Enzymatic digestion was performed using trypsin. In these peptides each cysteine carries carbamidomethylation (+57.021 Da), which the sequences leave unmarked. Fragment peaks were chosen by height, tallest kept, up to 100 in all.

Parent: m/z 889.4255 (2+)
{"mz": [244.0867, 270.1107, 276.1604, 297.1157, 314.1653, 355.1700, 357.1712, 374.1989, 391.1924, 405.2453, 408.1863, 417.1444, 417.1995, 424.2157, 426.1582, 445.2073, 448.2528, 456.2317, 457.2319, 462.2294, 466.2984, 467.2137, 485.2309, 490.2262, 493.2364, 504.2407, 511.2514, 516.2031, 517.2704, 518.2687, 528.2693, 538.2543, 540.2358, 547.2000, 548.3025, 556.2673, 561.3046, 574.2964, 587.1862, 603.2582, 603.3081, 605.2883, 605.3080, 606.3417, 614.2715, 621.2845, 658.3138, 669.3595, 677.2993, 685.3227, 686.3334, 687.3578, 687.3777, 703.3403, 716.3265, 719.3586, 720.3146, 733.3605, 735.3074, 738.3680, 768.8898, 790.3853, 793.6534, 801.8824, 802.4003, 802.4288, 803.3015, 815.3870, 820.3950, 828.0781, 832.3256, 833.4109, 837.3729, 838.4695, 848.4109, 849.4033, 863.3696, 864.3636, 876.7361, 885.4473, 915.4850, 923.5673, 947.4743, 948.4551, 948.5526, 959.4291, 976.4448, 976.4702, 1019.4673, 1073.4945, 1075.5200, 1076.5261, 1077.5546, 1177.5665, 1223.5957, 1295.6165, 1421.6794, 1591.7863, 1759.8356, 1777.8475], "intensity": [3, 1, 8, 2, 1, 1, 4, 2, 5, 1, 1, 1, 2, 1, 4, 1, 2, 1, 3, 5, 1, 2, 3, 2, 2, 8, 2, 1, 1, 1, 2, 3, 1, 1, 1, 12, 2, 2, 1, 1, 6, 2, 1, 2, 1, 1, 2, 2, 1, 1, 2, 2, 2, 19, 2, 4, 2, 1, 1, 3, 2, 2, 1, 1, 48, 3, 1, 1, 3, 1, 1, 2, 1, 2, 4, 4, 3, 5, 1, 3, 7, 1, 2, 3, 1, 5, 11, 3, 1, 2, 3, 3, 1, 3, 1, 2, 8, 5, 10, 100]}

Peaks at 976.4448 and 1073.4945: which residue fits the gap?
It works out to 97.0497, which fits proline (P) (residue mass 97.0528).

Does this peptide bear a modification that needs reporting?
No modifications to list.

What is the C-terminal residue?
Arginine [R].

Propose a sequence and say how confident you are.
GEGLQAFCIPGSVADTR (confidence 0.99)

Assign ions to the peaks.
357.17 (b4+) | 391.19 (y3+) | 445.21 (y4-NH3+) | 462.23 (y4+) | 485.23 (b5+) | 538.25 (y10++) | 556.27 (b6+) | 561.30 (y5+) | 685.32 (b7-H2O+) | 703.34 (b7+) | 802.40 (y8+) | 863.37 (b8+) | 915.49 (y9+) | 948.46 (a9+) | 959.43 (b9-NH3+) | 976.44 (b9+) | 1073.49 (b10+) | 1075.52 (y10+) | 1076.53 (y10+ isotope) | 1421.68 (y13+) | 1591.79 (y15+) | 1777.85 (parent+)